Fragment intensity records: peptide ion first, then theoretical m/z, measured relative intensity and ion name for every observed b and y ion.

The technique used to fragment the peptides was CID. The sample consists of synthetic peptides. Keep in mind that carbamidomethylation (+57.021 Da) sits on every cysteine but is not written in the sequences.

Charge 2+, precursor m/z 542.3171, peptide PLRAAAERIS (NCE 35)
211.144 : 3% "b2";
219.134 : 1% "y2";
255.163 : 1% "b5++";
288.161 : 1% "y5++";
355.203 : 2% "b7++";
359.198 : 1% "y7++";
367.245 : 10% "b3";
375.235 : 14% "y3";
433.254 : 100% "b8++";
437.249 : 11% "y8++";
438.282 : 2% "b4";
489.796 : 30% "b9++";
493.791 : 4% "y9++";
504.278 : 3% "y4";
509.319 : 4% "b5";
575.315 : 5% "y5";
580.357 : 5% "b6";
646.352 : 8% "y6";
709.399 : 19% "b7";
717.389 : 23% "y7";
865.500 : 1% "b8";
873.490 : 1% "y8";
978.584 : 1% "b9";
986.574 : 1% "y9"

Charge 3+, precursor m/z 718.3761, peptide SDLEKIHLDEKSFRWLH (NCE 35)
203.066 : 1% "b2";
269.161 : 1% "y2";
287.148 : 1% "b5++";
316.150 : 3% "b3";
412.219 : 1% "b7++";
423.224 : 3% "y6++";
445.193 : 7% "b4";
455.240 : 2% "y3";
487.272 : 10% "y7++";
526.275 : 8% "b9++";
551.793 : 44% "y8++";
573.288 : 2% "b5";
590.796 : 3% "b10++";
609.307 : 7% "y9++";
611.341 : 4% "y4";
654.843 : 14% "b11++";
665.849 : 17% "y10++";
686.372 : 14% "b6";
698.359 : 5% "b12++";
734.378 : 27% "y11++";
758.410 : 6% "y5";
790.920 : 34% "y12++";
823.431 : 7% "b7";
845.442 : 27% "y6";
849.944 : 6% "b14++";
854.968 : 38% "y13++";
919.489 : 18% "y14++";
936.515 : 5% "b8";
942.984 : 4% "b15++";
973.537 : 4% "y7";
976.031 : 11% "y15++";
999.526 : 100% "b16++";
1033.545 : 3% "y16++";
1051.542 : 24% "b9";
1102.579 : 6% "y8";
1180.584 : 6% "b10";
1217.606 : 2% "y9";
1308.679 : 1% "b11";
1330.690 : 1% "y10";
1395.711 : 1% "b12";
1467.749 : 1% "y11";
1542.780 : 1% "b13";
1698.881 : 1% "b14"

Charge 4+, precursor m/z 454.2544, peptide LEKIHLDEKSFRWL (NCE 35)
132.102 : 1% "y1";
186.118 : 1% "b3++";
237.645 : 1% "y3++";
243.134 : 12% "b2";
279.497 : 1% "y6+++";
283.832 : 1% "b7+++";
311.179 : 6% "y4++";
311.190 : 6% "b5++";
318.181 : 1% "y2";
322.512 : 2% "y7+++";
326.847 : 1% "b8+++";
354.695 : 12% "y5++";
367.732 : 2% "b6++";
369.545 : 3% "b9+++";
371.229 : 2% "b3";
398.549 : 9% "y9+++";
398.556 : 9% "b10+++";
418.742 : 6% "y6++";
425.245 : 46% "b7++";
444.235 : 5% "y10+++";
447.578 : 1% "b11+++";
474.282 : 61% "y3";
481.930 : 6% "y11+++";
483.264 : 55% "y7++";
484.313 : 7% "b4";
489.766 : 2% "b8++";
499.612 : 2% "b12+++";
524.628 : 85% "y12+++";
540.777 : 16% "y8++";
553.814 : 36% "b9++";
561.639 : 100% "b13+++";
597.319 : 26% "y9++";
597.330 : 26% "b10++";
621.351 : 17% "y4";
621.372 : 17% "b5";
665.849 : 13% "y10++";
708.383 : 23% "y5";
722.391 : 15% "y11++";
734.456 : 1% "b6";
748.915 : 1% "b12++";
836.478 : 1% "y6";
849.483 : 1% "b7";
965.520 : 1% "y7";
978.525 : 3% "b8";
1080.547 : 1% "y8";
1193.631 : 1% "y9";
1193.652 : 1% "b10"

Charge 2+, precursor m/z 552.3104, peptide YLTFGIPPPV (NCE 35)
215.139 : 2% "y2";
277.155 : 1% "b2";
312.192 : 1% "y3";
378.202 : 2% "b3";
409.245 : 100% "y4";
522.329 : 2% "y5";
525.271 : 6% "b4";
579.350 : 1% "y6";
582.292 : 1% "b5";
695.376 : 96% "b6";
726.419 : 1% "y7";
792.429 : 3% "b7";
827.466 : 1% "y8";
889.482 : 1% "b8"

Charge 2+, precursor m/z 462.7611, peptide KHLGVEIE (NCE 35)
148.060 : 31% "y1";
218.637 : 1% "b4++";
261.145 : 38% "y2";
266.161 : 21% "b2";
268.171 : 2% "b5++";
332.692 : 8% "b6++";
379.245 : 55% "b3";
389.235 : 100% "b7++";
390.187 : 19% "y3";
436.267 : 5% "b4";
489.255 : 2% "y4";
535.335 : 67% "b5";
546.277 : 21% "y5";
659.361 : 29% "y6";
664.378 : 70% "b6";
777.462 : 98% "b7";
796.420 : 4% "y7"

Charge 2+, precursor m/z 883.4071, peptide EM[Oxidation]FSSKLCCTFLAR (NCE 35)
246.156 : 1% "y2";
277.085 : 2% "b2";
359.240 : 6% "y3";
420.202 : 1% "b7++";
424.154 : 6% "b3";
464.212 : 1% "y7++";
500.217 : 1% "b8++";
506.309 : 14% "y4";
511.186 : 3% "b4";
520.754 : 1% "y8++";
580.233 : 4% "b9++";
584.802 : 3% "y9++";
598.218 : 2% "b5";
607.356 : 12% "y5";
628.318 : 10% "y10++";
671.834 : 9% "y11++";
704.291 : 2% "b11++";
726.313 : 4% "b6";
745.368 : 31% "y12++";
760.833 : 2% "b12++";
767.387 : 26% "y6";
818.886 : 26% "y13++";
839.397 : 21% "b7";
927.418 : 87% "y7";
999.427 : 4% "b8";
1040.502 : 100% "y8";
1159.458 : 2% "b9";
1168.597 : 28% "y9";
1255.629 : 25% "y10";
1260.506 : 1% "b10";
1342.661 : 18% "y11";
1407.574 : 2% "b11";
1489.729 : 9% "y12";
1520.658 : 4% "b12";
1591.695 : 5% "b13";
1636.764 : 1% "y13"

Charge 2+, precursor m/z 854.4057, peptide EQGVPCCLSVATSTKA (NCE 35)
258.108 : 1% "b2";
315.130 : 2% "b3";
319.198 : 1% "y3";
406.230 : 2% "y4";
414.198 : 7% "b4";
439.253 : 1% "y9++";
507.277 : 4% "y5";
511.251 : 1% "b5";
519.268 : 1% "y10++";
578.314 : 8% "y6";
599.284 : 1% "y11++";
647.810 : 38% "y12++";
671.282 : 1% "b6";
677.383 : 2% "y7";
697.344 : 2% "y13++";
725.855 : 3% "y14++";
764.415 : 6% "y8";
789.884 : 2% "y15++";
809.882 : 5% "b15++";
877.499 : 2% "y9";
944.396 : 2% "b8";
1031.428 : 1% "b9";
1037.530 : 3% "y10";
1130.497 : 4% "b10";
1197.560 : 2% "y11";
1201.534 : 2% "b11";
1294.613 : 100% "y12";
1302.582 : 1% "b12";
1389.614 : 1% "b13";
1393.681 : 1% "y13";
1450.703 : 4% "y14";
1490.661 : 1% "b14";
1578.761 : 1% "y15"

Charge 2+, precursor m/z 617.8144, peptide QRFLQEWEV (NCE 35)
247.129 : 3% "y2";
273.163 : 1% "b4++";
285.167 : 3% "b2";
337.193 : 1% "b5++";
432.235 : 2% "b3";
433.208 : 9% "y3";
494.754 : 11% "b7++";
545.319 : 20% "b4";
559.275 : 100% "b8++";
562.251 : 9% "y4";
673.378 : 15% "b5";
690.309 : 5% "y5";
802.421 : 11% "b6";
803.393 : 5% "y6";
950.462 : 3% "y7";
988.500 : 20% "b7";
1106.563 : 1% "y8";
1117.542 : 2% "b8"

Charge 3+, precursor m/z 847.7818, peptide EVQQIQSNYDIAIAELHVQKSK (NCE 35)
357.177 : 2% "b3";
362.240 : 1% "y3";
420.259 : 1% "y7++";
485.235 : 3% "b4";
490.298 : 1% "y4";
520.298 : 1% "y9++";
589.367 : 1% "y5";
598.320 : 8% "b5";
612.359 : 1% "y11++";
668.901 : 2% "y12++";
726.378 : 5% "b6";
726.414 : 5% "y13++";
726.426 : 5% "y6";
807.946 : 3% "y14++";
813.410 : 2% "b7";
839.510 : 6% "y7";
864.968 : 10% "y15++";
908.484 : 48% "y16++";
927.453 : 1% "b8";
968.552 : 1% "y8";
972.513 : 100% "y17++";
1026.523 : 1% "b18++";
1029.055 : 37% "y18++";
1039.589 : 1% "y9";
1090.516 : 1% "b9";
1090.553 : 1% "b19++";
1093.084 : 12% "y19++";
1152.674 : 1% "y10";
1154.600 : 1% "b20++";
1157.114 : 5% "y20++";
1198.116 : 1% "b21++";
1205.543 : 1% "b10";
1206.648 : 1% "y21++";
1223.711 : 1% "y11";
1318.627 : 1% "b11";
1336.795 : 1% "y12";
1389.664 : 1% "b12";
1451.822 : 1% "y13"